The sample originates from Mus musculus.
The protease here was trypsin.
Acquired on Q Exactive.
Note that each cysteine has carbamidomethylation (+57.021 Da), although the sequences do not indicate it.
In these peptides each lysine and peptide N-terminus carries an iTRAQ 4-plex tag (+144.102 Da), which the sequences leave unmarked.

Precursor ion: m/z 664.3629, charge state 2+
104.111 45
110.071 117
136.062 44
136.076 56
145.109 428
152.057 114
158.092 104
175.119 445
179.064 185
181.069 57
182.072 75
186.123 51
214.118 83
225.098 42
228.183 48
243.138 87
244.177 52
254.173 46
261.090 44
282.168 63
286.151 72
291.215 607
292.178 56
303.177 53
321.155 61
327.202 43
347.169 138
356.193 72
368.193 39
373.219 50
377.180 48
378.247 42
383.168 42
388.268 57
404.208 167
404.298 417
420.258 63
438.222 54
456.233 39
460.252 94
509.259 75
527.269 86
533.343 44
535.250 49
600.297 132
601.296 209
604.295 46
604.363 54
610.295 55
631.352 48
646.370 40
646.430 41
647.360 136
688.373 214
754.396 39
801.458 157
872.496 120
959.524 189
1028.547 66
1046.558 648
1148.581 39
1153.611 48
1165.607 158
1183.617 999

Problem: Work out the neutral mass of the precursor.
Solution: Computed: 1326.711 Da. Method: (m/z − 1.00728) × 2.

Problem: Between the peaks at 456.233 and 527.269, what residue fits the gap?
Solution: Observed difference: 71.036. Matching residue: alanine (A). Residue mass: 71.037.

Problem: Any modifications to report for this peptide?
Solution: No.

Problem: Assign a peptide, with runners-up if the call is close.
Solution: HSSALGGASLGAR (confidence 99%)

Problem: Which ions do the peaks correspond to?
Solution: 175.119: y1, 303.177: y3, 631.352: y7, 688.373: y8, 801.458: y9, 872.496: y10, 959.524: y11, 1046.558: y12, 282.168: b1, 456.233: b3, 527.269: b4, 754.396: b7, 1153.611: b12, 158.092: y1-NH3, 286.151: y3-NH3, 1028.547: y12-H2O, 438.222: b3-H2O, 509.259: b4-H2O, 254.173: a1, 110.071: H immonium, 145.109: whole tag

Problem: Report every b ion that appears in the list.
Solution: b1, b3, b4, b7 and b12.

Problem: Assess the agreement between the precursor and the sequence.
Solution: By calculation the m/z is 664.3636, which means an error of -1.0 ppm.

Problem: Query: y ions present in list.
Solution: y1, y3, y7, y8, y9, y10, y11 and y12.